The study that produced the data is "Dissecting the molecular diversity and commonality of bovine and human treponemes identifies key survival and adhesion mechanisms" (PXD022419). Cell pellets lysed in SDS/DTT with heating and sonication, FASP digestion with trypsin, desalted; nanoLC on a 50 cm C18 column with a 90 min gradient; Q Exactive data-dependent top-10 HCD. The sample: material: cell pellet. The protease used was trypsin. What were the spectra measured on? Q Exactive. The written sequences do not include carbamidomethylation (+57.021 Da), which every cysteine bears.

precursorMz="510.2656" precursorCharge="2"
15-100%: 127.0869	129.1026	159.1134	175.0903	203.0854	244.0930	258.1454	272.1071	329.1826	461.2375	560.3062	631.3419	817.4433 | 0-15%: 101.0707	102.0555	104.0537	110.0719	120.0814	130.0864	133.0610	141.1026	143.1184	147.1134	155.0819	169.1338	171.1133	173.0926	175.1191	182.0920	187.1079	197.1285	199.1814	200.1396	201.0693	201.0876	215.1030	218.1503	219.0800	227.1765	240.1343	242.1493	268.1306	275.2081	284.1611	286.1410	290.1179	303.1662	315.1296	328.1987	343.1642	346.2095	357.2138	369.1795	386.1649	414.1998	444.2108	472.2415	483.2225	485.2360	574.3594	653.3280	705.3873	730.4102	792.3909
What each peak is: y1+ +K 147.1134, y2+ +A 218.1503, y3+ +Q 346.2095, y4+ +D 461.2375, y5+ +V 560.3062, y6+ +A 631.3419, y7+ +V 730.4102, y8+ +S 817.4433, b2+ +AM 203.0854, b3+ +S 290.1179, y1-H2O+ 129.1026, y1-NH3+ 130.0864, y2-H2O+ 200.1396, y3-H2O+ 328.1987, y3-NH3+ 329.1826, y4-NH3+ 444.2108, b3-H2O+ 272.1071, a2+ 175.0903, int(VA-CO) 143.1184, int(SV-CO) 159.1134, int(VA) 171.1133, int(SV) 187.1079, int(MS-H2O) 201.0693, int(VD) 215.1030, int(MS) 219.0800, int(SVA-H2O) 240.1343, int(DQ) 244.0930, int(SVA) 258.1454, int(AVD) 286.1410, int(DQA) 315.1296, int(VDQ) 343.1642, int(SVAV) 357.2138, int(AVDQ) 414.1998, imm. Q 101.0707, imm. M 104.0537
Best match: AMSVAVDQAK
Assignment confidence: 99%
Formula: C42H74N12O15S
Intensity explained: 73%
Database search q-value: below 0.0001
From protein: Lipoprotein (HMPREF9195_00177, A0AA87TG25)
Residues: 308-317
Measured neutral mass: 1018.517 Da
Order not fixed by the main ion series: A1-M2